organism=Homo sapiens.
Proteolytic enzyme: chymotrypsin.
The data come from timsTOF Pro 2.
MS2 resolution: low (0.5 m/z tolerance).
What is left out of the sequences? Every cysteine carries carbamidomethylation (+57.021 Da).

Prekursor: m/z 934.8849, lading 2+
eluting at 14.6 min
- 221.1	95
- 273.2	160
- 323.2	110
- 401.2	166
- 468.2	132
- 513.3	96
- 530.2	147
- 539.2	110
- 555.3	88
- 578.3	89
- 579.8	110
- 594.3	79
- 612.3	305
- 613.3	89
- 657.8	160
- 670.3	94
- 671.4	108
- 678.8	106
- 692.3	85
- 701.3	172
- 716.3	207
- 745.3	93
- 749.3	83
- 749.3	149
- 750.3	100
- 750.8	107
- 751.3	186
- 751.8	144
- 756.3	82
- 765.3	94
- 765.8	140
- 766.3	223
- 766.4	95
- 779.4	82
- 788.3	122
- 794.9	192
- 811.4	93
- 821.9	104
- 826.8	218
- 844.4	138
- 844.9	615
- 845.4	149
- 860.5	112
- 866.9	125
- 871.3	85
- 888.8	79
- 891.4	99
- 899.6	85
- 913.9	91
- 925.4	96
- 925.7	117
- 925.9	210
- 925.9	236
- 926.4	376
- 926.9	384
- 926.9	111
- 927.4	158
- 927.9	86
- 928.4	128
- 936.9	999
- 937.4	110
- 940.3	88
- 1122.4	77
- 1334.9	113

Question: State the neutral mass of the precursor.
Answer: With 1.00728 as the proton mass, (m/z − 1.00728) × 2 = 1867.755 Da.

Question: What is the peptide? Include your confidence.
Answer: REDEEGAFGEHGSQGTY
Estimated probability: 99%

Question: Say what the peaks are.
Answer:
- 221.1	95 ?
- 273.2	160 ?
- 323.2	110 ?
- 401.2	166 b(3)
- 468.2	132 y(4)
- 513.3	96 ?
- 530.2	147 b(4)
- 539.2	110 ?
- 555.3	88 y(5)
- 578.3	89 ?
- 579.8	110 ?
- 594.3	79 y(6)-H2O
- 612.3	305 y(6)
- 613.3	89 y(6) iso1
- 657.8	160 ?
- 670.3	94 ?
- 671.4	108 ?
- 678.8	106 ?
- 692.3	85 ?
- 701.3	172 ?
- 716.3	207 b(6)
- 745.3	93 ?
- 749.3	83 ?
- 749.3	149 y(7)
- 750.3	100 ?
- 750.8	107 ?
- 751.3	186 ?
- 751.8	144 ?
- 756.3	82 ?
- 765.3	94 ?
- 765.8	140 ?
- 766.3	223 ?
- 766.4	95 ?
- 779.4	82 ?
- 788.3	122 ?
- 794.9	192 ?
- 811.4	93 ?
- 821.9	104 ?
- 826.8	218 ?
- 844.4	138 ?
- 844.9	615 ?
- 845.4	149 ?
- 860.5	112 ?
- 866.9	125 ?
- 871.3	85 ?
- 888.8	79 ?
- 891.4	99 ?
- 899.6	85 ?
- 913.9	91 ?
- 925.4	96 ?
- 925.7	117 ?
- 925.9	210 ?
- 925.9	236 ?
- 926.4	376 precursor-H2O^2+
- 926.9	384 ?
- 926.9	111 ?
- 927.4	158 ?
- 927.9	86 ?
- 928.4	128 ?
- 936.9	999 ?
- 937.4	110 ?
- 940.3	88 ?
- 1122.4	77 ?
- 1334.9	113 ?

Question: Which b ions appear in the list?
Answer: b3, b4 and b6.

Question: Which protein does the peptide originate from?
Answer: Microtubule-associated protein 2 (MAP2, P11137), residues 51 to 67.

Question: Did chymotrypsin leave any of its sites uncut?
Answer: Uncut after F8; total 1.